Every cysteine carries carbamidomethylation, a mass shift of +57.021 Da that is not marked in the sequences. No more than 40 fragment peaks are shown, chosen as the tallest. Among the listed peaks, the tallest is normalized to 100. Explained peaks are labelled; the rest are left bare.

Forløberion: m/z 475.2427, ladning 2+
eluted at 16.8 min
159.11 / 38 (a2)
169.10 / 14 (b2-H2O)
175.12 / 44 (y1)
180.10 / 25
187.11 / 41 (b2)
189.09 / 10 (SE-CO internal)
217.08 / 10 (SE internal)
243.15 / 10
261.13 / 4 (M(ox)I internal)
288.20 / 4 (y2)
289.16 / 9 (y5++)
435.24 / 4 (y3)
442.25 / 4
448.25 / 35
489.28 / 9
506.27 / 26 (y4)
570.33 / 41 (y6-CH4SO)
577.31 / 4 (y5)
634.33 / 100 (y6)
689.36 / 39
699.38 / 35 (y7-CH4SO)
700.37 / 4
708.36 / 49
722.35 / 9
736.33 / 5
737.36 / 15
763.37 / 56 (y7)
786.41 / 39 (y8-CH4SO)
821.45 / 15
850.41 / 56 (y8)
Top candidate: VSEGAAM(ox)IR
Confidence in the match: 0.99
PTMs: oxidation on M7; Formula: C38H68N12O14S; Intensity explained: 71%; Bonds covered: 8 of 8; Neutral mass: 948.471 Da; Stretches of unproven order: none

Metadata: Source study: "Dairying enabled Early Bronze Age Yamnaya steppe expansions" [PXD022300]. Experimental condition: organism: Homo sapiens; material: dental calculus (ancient). The digestion used trypsin. Instrument of acquisition: Q Exactive HF.